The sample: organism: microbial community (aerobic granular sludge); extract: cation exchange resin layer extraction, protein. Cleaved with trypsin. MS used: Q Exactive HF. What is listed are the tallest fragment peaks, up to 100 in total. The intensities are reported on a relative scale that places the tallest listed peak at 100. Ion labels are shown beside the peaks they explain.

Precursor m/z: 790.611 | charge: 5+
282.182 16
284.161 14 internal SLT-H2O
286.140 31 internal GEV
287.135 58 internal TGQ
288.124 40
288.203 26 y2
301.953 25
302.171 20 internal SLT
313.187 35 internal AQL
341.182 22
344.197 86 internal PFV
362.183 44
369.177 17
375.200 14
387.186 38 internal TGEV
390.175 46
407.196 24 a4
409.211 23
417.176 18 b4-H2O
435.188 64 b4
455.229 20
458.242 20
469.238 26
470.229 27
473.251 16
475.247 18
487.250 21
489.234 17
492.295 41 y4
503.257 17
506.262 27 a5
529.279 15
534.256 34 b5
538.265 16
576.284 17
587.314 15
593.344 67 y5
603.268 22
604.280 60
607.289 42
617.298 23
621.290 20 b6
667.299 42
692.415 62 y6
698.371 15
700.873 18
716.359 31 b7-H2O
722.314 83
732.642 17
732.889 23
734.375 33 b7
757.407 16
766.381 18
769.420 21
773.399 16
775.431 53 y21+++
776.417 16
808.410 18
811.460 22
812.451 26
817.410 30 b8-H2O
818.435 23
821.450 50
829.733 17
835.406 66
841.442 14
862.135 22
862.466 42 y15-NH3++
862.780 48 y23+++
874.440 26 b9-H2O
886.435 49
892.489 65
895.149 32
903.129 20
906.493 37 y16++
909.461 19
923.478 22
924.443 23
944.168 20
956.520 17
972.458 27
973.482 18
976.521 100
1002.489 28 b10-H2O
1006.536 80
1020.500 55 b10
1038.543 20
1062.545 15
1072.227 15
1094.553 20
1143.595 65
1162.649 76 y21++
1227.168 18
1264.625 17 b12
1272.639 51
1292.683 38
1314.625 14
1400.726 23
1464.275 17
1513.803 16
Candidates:
  FTGEVSLTGQPFVM(+15.99)DPTKSVAQLLKEHNADVTGFIR (very likely)
PTMs: oxidation on M14
Elemental formula: C176H278N46O55S
Theoretical neutral mass: 3948.0091 Da
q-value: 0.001
Measured neutral mass: 3948.019 Da